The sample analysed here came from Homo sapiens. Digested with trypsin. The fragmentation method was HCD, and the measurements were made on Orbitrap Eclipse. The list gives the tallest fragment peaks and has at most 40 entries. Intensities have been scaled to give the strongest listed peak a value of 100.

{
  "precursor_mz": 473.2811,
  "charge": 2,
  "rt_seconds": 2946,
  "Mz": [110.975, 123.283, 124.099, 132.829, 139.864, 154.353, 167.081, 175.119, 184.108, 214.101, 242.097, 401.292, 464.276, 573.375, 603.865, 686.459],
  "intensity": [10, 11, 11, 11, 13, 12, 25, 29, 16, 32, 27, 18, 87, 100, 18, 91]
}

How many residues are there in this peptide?
Its length is 8 residues.

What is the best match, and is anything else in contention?
1. QMITALLR (0.99)

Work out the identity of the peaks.
y1+: 175.119
b2-H2O+: 242.097
y3+: 401.292
parent-H2O++: 464.276
y5+: 573.375
y6+: 686.459

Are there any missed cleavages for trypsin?
None present.

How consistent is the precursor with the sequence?
m/z calculated: 473.2811. Resulting error: -0.1 ppm.

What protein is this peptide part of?
Ankyrin repeat domain-containing protein 13C (ANKRD13C, Q8N6S4), residues 191 to 198.

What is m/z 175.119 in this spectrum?
The peak at m/z 175.119 belongs to y1+, i.e. the last residue (R), charge 1+.